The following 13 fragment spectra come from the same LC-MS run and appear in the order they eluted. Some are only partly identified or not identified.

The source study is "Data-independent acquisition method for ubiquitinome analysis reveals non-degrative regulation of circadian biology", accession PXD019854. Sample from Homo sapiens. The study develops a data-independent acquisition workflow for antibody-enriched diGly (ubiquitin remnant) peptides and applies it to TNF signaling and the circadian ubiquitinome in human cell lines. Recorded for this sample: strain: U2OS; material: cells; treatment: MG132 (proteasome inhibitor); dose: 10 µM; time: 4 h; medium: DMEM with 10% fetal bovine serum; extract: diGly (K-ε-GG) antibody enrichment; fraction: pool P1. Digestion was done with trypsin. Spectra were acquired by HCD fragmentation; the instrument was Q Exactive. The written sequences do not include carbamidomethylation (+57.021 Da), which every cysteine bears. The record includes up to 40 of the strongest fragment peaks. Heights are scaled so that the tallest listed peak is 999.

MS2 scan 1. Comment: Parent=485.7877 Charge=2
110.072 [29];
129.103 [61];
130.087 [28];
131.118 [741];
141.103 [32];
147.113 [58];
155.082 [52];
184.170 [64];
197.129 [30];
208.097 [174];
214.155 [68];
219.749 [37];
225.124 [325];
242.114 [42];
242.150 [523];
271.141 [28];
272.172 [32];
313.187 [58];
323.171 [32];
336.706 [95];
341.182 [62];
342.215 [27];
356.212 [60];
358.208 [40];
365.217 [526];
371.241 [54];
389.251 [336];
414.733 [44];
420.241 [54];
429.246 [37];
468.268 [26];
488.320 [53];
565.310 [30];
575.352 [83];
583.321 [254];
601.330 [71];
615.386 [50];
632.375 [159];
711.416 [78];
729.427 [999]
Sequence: LQPGSVK[GG]K
Match confidence: firm, 99%
Molecular formula: C42H75N13O13 | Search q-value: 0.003 | Precursor neutral mass: 969.561 Da
Marked peaks: 147.113 -> y1 | 389.251 -> y2 | 488.320 -> y3 | 575.352 -> y4 | 632.375 -> y5 | 729.427 -> y6 | 365.217 -> y6^2+ | 429.246 -> y7^2+ | 242.150 -> b2 | 129.103 -> y1-18 | 130.087 -> y1-17 | 371.241 -> y2-18 | 711.416 -> y6-18 | 356.212 -> y6-18^2+ | 420.241 -> y7-18^2+ | 225.124 -> b2-17 | 214.155 -> a2 | 155.082 -> PG internal | 242.114 -> PGS internal | 341.182 -> PGSV internal | 342.215 -> VK[GG] internal | 583.321 -> PGSVK[GG] internal

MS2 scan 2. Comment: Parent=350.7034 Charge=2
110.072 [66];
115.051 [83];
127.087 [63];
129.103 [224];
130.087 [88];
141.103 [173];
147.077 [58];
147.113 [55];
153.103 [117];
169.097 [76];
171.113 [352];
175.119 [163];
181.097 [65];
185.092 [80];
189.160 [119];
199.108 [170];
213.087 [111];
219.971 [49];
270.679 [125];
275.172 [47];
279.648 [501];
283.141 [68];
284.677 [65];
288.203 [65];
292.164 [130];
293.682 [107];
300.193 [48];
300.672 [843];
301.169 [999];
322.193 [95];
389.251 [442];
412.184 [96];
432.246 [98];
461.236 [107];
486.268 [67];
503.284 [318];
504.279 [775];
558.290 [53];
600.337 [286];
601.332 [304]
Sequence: TPLGGQK
Match confidence: speculative, 35%
Alternative assignments: TLPGGAGK (speculative, 20%); none of these (tentative, 45%)
Precursor neutral mass: 699.392 Da
Marked peaks for the first candidate: 147.113 -> y1 | 275.172 -> y2 | 199.108 -> b2 | 129.103 -> y1-18 | 130.087 -> y1-17 | 181.097 -> b2-18 | 171.113 -> a2

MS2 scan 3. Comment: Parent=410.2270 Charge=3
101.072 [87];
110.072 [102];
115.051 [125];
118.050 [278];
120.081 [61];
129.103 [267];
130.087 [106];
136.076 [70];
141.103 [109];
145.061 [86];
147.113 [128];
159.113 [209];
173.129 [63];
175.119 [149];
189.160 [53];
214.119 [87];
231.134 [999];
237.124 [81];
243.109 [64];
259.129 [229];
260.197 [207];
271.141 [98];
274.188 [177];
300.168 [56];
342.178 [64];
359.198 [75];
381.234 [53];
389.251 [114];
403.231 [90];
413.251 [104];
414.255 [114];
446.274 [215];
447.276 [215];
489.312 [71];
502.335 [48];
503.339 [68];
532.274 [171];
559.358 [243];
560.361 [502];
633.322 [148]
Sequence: VNQLK[GG]EEVR
Match confidence: good, 90%
Molecular formula: C51H89N17O18 | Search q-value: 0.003 | Source protein: E3 ubiquitin-protein ligase TRIM8 (TRIM8, Q9BZR9) | Precursor neutral mass: 1227.659 Da
Marked peaks: 175.119 -> y1 | 274.188 -> y2 | 403.231 -> y3 | 532.274 -> y4 | 214.119 -> b2 | 342.178 -> b3 | 101.072 -> Q immonium

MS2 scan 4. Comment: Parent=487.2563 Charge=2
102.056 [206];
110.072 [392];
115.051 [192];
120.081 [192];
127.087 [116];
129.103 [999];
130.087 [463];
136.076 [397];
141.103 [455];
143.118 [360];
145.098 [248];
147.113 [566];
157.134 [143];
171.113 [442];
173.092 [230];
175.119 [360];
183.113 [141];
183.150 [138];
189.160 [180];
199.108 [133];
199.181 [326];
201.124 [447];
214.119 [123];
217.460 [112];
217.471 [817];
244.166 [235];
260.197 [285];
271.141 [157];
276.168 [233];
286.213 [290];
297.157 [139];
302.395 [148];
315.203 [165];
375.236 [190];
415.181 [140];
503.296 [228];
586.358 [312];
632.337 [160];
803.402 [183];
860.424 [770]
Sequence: no confident match
Precursor neutral mass: 972.498 Da

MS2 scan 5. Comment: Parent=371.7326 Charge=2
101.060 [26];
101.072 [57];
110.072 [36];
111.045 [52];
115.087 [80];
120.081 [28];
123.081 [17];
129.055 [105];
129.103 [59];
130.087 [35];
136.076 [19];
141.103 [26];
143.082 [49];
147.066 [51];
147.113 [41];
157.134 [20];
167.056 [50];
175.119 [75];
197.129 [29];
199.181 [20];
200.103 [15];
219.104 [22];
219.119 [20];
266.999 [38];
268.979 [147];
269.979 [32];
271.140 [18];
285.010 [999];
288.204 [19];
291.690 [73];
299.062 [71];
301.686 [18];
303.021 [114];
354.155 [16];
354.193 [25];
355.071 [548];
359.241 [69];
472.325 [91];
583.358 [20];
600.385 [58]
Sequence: AAQLAIR
Match confidence: fair, 80%
Alternative assignments: none of these (speculative, 20%)
Precursor neutral mass: 741.451 Da
Marked peaks: 175.119 -> y1 | 288.204 -> y2 | 359.241 -> y3 | 472.325 -> y4 | 600.385 -> y5 | 143.082 -> b2 | 271.140 -> b3 | 583.358 -> y5-17 | 115.087 -> a2 | 101.072 -> Q immonium

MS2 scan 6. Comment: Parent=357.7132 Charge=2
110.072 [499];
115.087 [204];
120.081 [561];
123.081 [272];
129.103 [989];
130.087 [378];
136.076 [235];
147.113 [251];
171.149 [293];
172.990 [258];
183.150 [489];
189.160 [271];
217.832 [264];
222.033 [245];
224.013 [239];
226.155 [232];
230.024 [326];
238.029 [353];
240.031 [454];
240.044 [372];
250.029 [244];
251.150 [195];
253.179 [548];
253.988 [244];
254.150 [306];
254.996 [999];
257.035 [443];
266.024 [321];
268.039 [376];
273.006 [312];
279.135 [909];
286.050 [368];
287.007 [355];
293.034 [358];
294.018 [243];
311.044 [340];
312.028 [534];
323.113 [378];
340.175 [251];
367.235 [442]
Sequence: no reliable match
Precursor neutral mass: 713.412 Da

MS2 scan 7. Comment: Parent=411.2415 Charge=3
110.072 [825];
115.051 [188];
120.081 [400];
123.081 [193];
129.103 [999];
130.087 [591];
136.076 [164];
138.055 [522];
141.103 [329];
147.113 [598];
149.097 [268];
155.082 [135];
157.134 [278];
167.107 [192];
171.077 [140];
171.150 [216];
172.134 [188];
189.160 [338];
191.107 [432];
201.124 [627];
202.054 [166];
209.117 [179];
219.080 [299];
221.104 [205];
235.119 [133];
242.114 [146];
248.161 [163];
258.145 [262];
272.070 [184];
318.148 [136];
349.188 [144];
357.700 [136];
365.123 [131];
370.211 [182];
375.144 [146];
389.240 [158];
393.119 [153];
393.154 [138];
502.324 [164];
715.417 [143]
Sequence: AM[Oxidation]VVAK[GG]LLEK
Match confidence: good, 90%
Molecular formula: C54H98N14O16S | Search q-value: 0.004 | Source protein: Mediator of RNA polymerase II transcription subunit 12 (MED12, Q93074) | Precursor neutral mass: 1230.703 Da
Marked peaks: 147.113 -> y1 | 389.240 -> y3 | 502.324 -> y4 | 219.080 -> b2 | 318.148 -> b3 | 129.103 -> y1-18 | 130.087 -> y1-17 | 258.145 -> y2-18 | 155.082 -> b2-64

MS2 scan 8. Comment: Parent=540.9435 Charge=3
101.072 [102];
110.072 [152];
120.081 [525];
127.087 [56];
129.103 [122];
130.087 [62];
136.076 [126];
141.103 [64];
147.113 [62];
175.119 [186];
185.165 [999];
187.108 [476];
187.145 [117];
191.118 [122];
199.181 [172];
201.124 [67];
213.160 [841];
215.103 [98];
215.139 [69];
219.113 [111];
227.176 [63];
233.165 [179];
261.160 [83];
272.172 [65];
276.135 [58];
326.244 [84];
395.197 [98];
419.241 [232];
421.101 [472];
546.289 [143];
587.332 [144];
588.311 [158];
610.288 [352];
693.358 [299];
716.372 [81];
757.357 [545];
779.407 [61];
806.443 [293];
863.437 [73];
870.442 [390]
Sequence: unidentified
Precursor neutral mass: 1619.809 Da

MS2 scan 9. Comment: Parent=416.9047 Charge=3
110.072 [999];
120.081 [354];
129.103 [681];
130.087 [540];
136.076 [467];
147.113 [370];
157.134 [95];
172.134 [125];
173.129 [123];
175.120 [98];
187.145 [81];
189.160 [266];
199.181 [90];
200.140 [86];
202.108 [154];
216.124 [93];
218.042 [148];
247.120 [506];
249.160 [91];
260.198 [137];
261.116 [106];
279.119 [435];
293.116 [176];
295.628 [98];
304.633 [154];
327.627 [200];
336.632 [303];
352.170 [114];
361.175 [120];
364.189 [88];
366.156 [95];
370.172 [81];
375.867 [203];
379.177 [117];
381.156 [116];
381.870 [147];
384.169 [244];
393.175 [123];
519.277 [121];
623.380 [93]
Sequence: not identified
Precursor neutral mass: 1247.692 Da

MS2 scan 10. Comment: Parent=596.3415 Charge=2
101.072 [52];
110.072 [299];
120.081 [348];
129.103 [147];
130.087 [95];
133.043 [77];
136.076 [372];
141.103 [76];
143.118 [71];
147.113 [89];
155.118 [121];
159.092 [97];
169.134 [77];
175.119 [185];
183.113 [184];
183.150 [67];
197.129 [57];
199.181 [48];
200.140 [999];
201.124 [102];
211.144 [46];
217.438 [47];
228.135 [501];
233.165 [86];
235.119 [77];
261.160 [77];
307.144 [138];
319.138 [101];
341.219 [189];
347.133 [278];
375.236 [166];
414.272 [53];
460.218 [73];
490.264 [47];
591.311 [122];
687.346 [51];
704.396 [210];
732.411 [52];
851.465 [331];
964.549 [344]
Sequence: QVISFDK[GG]LK
Match confidence: tentative, 40%
Alternative assignments: none of these (tentative, 60%)
Precursor neutral mass: 1190.668 Da
Marked peaks: 147.113 -> y1 | 851.465 -> y6 | 964.549 -> y7 | 228.135 -> b2 | 341.219 -> b3 | 129.103 -> y1-18 | 130.087 -> y1-17 | 101.072 -> a1 | 200.140 -> a2 | 183.113 -> IS-18 internal | 201.124 -> IS internal | 120.081 -> F immonium

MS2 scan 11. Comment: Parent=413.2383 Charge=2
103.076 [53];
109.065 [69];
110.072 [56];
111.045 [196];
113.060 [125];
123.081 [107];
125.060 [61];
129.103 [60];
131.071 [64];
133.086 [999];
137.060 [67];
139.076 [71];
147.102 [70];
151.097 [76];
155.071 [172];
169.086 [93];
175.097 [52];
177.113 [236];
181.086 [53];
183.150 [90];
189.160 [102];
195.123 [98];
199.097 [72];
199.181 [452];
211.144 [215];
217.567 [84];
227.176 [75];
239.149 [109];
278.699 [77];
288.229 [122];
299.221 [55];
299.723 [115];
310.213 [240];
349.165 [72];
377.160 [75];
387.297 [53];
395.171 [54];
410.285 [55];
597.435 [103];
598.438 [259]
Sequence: unassigned
Precursor neutral mass: 824.462 Da

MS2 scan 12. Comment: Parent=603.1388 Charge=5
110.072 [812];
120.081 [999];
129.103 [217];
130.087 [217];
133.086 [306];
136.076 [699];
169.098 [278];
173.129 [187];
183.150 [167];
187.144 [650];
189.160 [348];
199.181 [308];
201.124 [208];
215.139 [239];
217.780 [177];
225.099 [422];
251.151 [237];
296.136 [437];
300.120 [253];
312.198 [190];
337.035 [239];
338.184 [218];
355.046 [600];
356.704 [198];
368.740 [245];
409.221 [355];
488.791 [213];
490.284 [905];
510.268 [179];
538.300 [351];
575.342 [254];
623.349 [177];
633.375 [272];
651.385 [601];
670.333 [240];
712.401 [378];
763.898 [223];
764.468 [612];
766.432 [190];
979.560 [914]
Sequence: not identified
Precursor neutral mass: 3010.658 Da

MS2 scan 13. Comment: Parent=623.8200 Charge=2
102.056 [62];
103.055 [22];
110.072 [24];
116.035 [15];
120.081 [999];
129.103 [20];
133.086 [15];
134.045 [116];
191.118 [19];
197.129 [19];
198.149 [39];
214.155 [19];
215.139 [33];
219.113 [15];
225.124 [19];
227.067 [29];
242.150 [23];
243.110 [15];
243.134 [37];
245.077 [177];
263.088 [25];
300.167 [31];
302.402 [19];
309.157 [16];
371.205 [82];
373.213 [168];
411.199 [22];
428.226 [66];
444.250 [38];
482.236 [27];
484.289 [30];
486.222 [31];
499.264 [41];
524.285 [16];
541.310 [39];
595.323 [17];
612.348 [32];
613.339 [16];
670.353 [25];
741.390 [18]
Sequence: no confident match
Precursor neutral mass: 1245.625 Da